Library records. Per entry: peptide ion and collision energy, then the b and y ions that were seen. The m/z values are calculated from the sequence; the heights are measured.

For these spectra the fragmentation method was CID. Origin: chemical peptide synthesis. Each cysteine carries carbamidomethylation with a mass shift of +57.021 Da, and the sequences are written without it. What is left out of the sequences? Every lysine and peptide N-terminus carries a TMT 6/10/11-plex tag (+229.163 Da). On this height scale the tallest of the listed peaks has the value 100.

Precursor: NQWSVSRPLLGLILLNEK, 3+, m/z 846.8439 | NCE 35
344.213	8	b1
376.276	42	y1
472.272	14	b2
505.318	17	y2
536.352	3	y7 2+
544.296	22	b7 2+
592.822	3	b8 2+
619.361	36	y3
621.405	3	y9 2+
649.364	11	b9 2+
658.351	19	b3
677.947	6	y10 2+
705.906	11	b10 2+
726.474	14	y11 2+
732.445	47	y4
734.417	47	b11 2+
745.383	31	b4
790.959	100	b12 2+
804.524	22	y12 2+
847.501	8	b13 2+
897.574	8	y14 2+
904.043	69	b14 2+
931.484	11	b6
941.090	19	y15 2+
958.613	17	y6
960.585	31	b15 2+
1017.607	36	b16 2+
1034.130	17	y16 2+
1071.698	11	y7
1082.128	28	b17 2+
1087.585	6	b7
1098.159	28	y17 2+
1128.719	11	y8
1184.637	11	b8
1241.803	6	y9
1451.940	19	y11

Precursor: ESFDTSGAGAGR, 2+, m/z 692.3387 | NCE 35
359.213	14	b1
360.199	4	y4
431.236	3	y5
446.245	9	b2
488.258	4	y6
575.290	8	y7
593.313	8	b3
676.337	100	y8
708.340	91	b4
791.364	10	y9
809.388	6	b5
896.420	6	b6
938.433	7	y10
953.441	6	b7
1024.479	9	b8
1025.465	27	y11
1081.500	5	b9
1152.537	6	b10
1209.558	6	b11

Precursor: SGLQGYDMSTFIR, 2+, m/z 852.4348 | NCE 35
288.203	1	y2
317.202	5	b1
374.224	9	b2
435.271	2	y3
487.308	15	b3
536.319	3	y4
615.366	19	b4
623.351	5	y5
672.388	7	b5
754.392	100	y6
835.451	13	b6
869.419	6	y7
950.478	94	b7
1032.482	5	y8
1081.519	8	b8
1089.503	20	y9
1168.551	6	b9
1217.562	8	y10
1269.598	5	b10
1330.646	3	y11
1387.667	7	y12
1416.667	6	b11
1529.751	9	b12

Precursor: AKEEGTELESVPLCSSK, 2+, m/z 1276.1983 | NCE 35
376.276	2	y1
463.308	4	y2
550.340	5	y3
658.465	6	b2
710.370	8	y4
723.398	2	b9 2+
766.914	2	b10 2+
787.508	7	b3
816.448	1	b11 2+
823.455	2	y5
916.550	14	b4
920.507	100	y6
921.517	23	b13 2+
947.469	1	y15 2+
973.572	4	b5
1001.532	2	b14 2+
1019.576	8	y7
1045.048	1	b15 2+
1074.620	5	b6
1088.564	4	b16 2+
1106.608	23	y8
1126.098	10	y16 2+
1203.662	16	b7
1235.650	9	y9
1316.746	8	b8
1348.734	10	y10
1445.789	26	b9
1477.777	5	y11
1532.821	22	b10
1578.825	3	y12
1631.889	52	b11
1635.846	14	y13
1764.889	7	y14
1842.026	7	b13
1893.931	3	y15

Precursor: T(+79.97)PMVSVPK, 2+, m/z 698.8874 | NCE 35
330.218	1	y4 2+
376.276	14	y1
411.184	55	b1
473.328	46	y2
508.237	1	b2
572.397	15	y3
639.277	58	b3
659.429	70	y4
738.346	11	b4
758.497	6	y5
825.378	2	b5
889.538	1	y6
924.446	5	b6
986.591	100	y7
1021.499	2	b7

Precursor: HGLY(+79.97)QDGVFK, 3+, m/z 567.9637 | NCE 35
262.176	1	y2 2+
367.229	2	b1
376.276	19	y1
390.686	3	b4 2+
424.251	1	b2
454.715	8	b5 2+
512.229	23	b6 2+
523.344	69	y2
537.335	4	b3
540.739	100	b7 2+
590.273	47	b8 2+
622.413	5	y3
663.808	8	b9 2+
679.434	8	y4
780.364	5	b4
794.461	3	y5
908.423	2	b5
1080.471	1	b7

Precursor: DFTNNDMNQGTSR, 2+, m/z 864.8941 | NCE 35
331.664	2	y6 2+
345.197	28	b1
363.199	1	y3
420.220	4	y4
492.266	9	b2
511.720	2	y9 2+
548.279	6	y5
593.313	8	b3
662.322	6	y6
692.799	3	y12 2+
707.356	9	b4
793.362	100	y7
821.399	14	b5
908.389	6	y8
936.426	92	b6
1022.432	9	y9
1067.467	9	b7
1136.475	13	y10
1181.509	9	b8
1237.523	14	y11
1309.568	11	b9
1366.589	3	b10
1384.591	28	y12
1467.637	2	b11
1554.669	8	b12

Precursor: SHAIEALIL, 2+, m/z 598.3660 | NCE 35
245.186	5	y2
384.216	2	b5 2+
419.735	46	b6 2+
476.277	99	b7 2+
525.298	1	b3
532.819	100	b8 2+
558.350	2	y5
638.382	2	b4
767.425	1	b5
838.462	5	b6
951.546	12	b7

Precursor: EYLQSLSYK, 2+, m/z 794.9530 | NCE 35
359.213	53	b1
376.276	40	y1
522.276	77	b2
539.339	51	y2
626.371	100	y3
635.360	73	b3
739.455	44	y4
763.419	84	b4
826.487	96	y5
850.451	53	b5
954.546	68	y6
963.535	38	b6
1050.567	35	b7
1067.630	54	y7
1213.630	11	b8
1230.693	57	y8

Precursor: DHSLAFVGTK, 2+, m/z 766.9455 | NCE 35
345.197	58	b1
376.276	26	y1
377.208	7	b5 2+
450.742	2	b6 2+
477.323	14	y2
482.256	22	b2
500.277	6	b7 2+
528.787	3	b8 2+
534.345	100	y3
569.288	33	b3
579.311	2	b9 2+
594.851	5	y9 2+
633.413	55	y4
682.372	49	b4
780.482	56	y5
851.519	67	y6
900.478	55	b6
964.603	39	y7
999.546	54	b7
1051.635	40	y8
1056.568	12	b8
1157.615	6	b9
1188.694	62	y9

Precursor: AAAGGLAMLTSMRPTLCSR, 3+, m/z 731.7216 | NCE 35
301.207	25	b1
372.244	17	b2
443.282	12	b3
500.303	4	b4
510.758	4	y8 2+
535.266	4	y4
554.273	12	y9 2+
557.324	29	b5
604.797	8	y10 2+
636.313	75	y5
661.339	8	y11 2+
670.409	50	b6
733.366	4	y6
741.446	58	b7
762.378	8	y13 2+
829.950	8	b15 2+
847.431	8	y15 2+
872.486	62	b8
875.942	46	y16 2+
886.492	12	b16 2+
911.460	50	y17 2+
946.979	83	y18 2+
966.507	17	b17 2+
985.570	12	b9
1010.023	29	b18 2+
1020.508	100	y8
1086.618	8	b10
1304.690	17	b12